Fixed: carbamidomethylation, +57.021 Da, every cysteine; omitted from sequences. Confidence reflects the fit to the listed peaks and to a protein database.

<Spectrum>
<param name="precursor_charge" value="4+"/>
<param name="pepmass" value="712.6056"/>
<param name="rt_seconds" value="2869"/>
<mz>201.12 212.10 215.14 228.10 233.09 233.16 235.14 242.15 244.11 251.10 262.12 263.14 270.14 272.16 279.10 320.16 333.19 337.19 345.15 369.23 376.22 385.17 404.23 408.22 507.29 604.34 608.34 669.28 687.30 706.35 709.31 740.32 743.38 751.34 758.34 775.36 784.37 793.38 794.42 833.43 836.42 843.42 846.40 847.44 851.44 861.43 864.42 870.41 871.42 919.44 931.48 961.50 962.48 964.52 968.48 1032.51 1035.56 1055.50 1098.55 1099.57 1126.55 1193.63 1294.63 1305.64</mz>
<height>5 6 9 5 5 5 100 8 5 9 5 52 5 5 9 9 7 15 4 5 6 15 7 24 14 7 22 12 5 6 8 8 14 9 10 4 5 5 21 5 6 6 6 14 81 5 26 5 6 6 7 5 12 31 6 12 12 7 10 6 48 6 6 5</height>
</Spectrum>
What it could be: {"YVLTGRYDSAPATDGSGTALGWTVAW(kyn)K": 0.90}
Molecular formula: C128H191N33O41 | Monoisotopic mass: 2846.3875 Da | Intensity explained: 70% | Bond coverage: 16 of 26 | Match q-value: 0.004 | Source protein: Streptavidin (P22629) | Protein positions: 78-104 | Protein's organism: Streptomyces avidinii | Measured neutral mass: 2846.393 Da | Order not fixed by the main ion series: Y1-V2, T4-D8, P11-A12, T13-G15, G17-T18, W26-K27
Fragment assignments:
ion	m/z
TV internal	201.12
LT internal	215.14
a2	235.14
ALG internal	242.15
GW internal	244.11
YD-CO internal	251.10
AW(kyn) internal	262.12
b2	263.14
PAT internal	270.14
LTG internal	272.16
YD internal	279.10
y2-NH3	320.16
y2	337.19
GWT internal	345.15
b3	376.22
PATD internal	385.17
y3	408.22
y4	507.29
y5	608.34
b15-H2O++	775.36
b15++	784.37
y6	794.42
y7-H2O	833.43
y7	851.44
y17++	861.43
y8	964.52
b8	968.48
y9	1035.56
b9	1055.50
a10	1098.55
b10	1126.55
y11	1193.63
b12	1294.63

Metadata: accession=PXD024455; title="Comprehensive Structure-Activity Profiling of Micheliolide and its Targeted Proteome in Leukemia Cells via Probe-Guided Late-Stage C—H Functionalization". Taxon: Homo sapiens. Sample conditions: strain: M9-ENL1; material: cell lysate; extract: neutravidin pull-down with biotinylated micheliolide probe. Cleavage enzyme: trypsin. MS/MS on Q Exactive Plus, fragmentation by HCD.